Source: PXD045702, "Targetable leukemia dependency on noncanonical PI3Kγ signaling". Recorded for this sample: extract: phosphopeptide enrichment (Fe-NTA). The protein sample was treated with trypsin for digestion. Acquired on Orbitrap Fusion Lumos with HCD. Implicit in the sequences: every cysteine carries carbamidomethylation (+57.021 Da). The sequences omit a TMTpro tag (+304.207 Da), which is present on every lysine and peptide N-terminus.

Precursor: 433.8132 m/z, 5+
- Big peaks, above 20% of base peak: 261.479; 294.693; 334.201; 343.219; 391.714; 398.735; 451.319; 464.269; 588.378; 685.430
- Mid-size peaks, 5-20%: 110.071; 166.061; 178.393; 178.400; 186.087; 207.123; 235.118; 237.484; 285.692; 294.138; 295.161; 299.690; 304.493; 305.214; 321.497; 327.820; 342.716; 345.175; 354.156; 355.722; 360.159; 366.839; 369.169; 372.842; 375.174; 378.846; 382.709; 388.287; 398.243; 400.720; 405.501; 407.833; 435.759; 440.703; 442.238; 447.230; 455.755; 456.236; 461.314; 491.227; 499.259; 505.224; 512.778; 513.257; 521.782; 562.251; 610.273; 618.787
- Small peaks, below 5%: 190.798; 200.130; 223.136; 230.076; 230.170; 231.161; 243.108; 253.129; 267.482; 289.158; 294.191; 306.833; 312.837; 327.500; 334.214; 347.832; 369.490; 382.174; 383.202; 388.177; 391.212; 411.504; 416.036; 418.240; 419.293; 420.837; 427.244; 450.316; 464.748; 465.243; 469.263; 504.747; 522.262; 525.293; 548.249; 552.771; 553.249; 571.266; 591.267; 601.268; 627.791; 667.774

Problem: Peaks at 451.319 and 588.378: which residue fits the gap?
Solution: A difference of 137.059 is observed; it matches histidine (H), residue mass 137.059.

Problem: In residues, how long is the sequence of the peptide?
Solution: 13 residues.

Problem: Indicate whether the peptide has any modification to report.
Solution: Yes. Mods: phosphorylation on S3.

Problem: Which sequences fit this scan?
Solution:
  RHS[+79.9663]DENDGGQPHK (very high)

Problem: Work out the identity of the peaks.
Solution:
343.219: y3^2
294.693: y2^2
391.714: b4-H3PO4^2
451.319: y1
588.378: y2
398.735: y4-NH3^2
685.430: y3
464.269: y6^2
334.201: b3-H3PO4^2
513.257: b6-H3PO4^2
456.236: b5-H3PO4^2
235.118: int(PH)
294.138: b4^3
299.690: b2^2
110.071: immonium H
440.703: b4^2
207.123: int(PH-CO)
505.224: b5^2
435.759: y5^2
305.214: cleaved tag
562.251: b6^2
521.782: y7^2
461.314: b1
186.087: int(GQ)
455.755: y6-NH3^2
512.778: y7-H2O^2
231.161: b1^2
627.791: b9-H3PO4^2
200.130: b2^3
230.076: int(ND)
427.244: y5-NH3^2
667.774: b9-H2O^2
243.108: int(GGQ)

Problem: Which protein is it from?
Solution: Nuclear cap-binding protein subunit 1 (NCBP1, Q09161), residues 5 to 17.

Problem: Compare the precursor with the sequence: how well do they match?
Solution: The expected m/z is 433.8134, making the error -0.5 ppm.

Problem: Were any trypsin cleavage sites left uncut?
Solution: Cleavage did not occur after R1; the total is 1.